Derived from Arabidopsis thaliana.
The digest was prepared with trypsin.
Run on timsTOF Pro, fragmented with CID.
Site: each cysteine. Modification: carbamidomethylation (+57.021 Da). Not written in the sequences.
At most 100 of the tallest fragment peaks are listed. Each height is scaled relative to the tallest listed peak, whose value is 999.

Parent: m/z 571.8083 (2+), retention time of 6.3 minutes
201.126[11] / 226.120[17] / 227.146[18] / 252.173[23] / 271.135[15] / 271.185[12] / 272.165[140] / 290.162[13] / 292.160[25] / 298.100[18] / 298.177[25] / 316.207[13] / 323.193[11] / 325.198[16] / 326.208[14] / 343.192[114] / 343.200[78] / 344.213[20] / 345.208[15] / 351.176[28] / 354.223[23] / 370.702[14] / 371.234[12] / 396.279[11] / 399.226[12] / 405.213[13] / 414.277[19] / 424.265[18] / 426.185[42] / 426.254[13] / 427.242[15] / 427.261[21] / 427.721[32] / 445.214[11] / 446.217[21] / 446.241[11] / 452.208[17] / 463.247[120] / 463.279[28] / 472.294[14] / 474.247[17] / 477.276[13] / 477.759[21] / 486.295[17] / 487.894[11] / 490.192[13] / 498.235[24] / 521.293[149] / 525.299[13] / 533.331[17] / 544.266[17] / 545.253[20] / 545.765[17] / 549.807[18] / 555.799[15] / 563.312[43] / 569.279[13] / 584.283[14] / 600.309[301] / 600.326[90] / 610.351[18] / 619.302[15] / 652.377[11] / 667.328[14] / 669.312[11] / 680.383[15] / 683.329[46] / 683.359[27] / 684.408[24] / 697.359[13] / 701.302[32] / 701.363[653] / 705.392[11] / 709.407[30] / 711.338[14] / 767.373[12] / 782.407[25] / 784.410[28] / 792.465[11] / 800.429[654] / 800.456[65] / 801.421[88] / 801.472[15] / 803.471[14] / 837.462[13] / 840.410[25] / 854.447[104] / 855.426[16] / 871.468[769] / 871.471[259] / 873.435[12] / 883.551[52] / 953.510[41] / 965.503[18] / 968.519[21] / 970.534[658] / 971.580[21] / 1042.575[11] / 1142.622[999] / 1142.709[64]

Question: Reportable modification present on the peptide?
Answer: None.

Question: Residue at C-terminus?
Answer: Residue: arginine (R).

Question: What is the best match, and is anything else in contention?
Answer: TAVAVTHCKR
Conf.: firm, 99%

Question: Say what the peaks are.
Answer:
1142.62 → precursor
871.47 → y7
970.53 → y8
800.43 → y6
701.36 → y5
600.31 → y4
521.29 → y9(2+)
272.17 → b3
463.25 → y3
854.45 → y7-NH3
343.20 → b4
563.31 → precursor-NH3(2+)
953.51 → y8-NH3
427.72 → y7-NH3(2+)
351.18 → y5(2+)
683.36 → y5-H2O
782.41 → y6-H2O
840.41 → b8
968.52 → b9
446.22 → y3-NH3
298.10 → internal HC
424.27 → b5-H2O
680.38 → b7
525.30 → b6-H2O
371.23 → internal VAVT
201.13 → internal VT

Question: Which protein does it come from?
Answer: Small ribosomal subunit protein uS9z (RPS16A, Q9SK22), residues 18 to 27 (other genes whose proteins hold it: 3).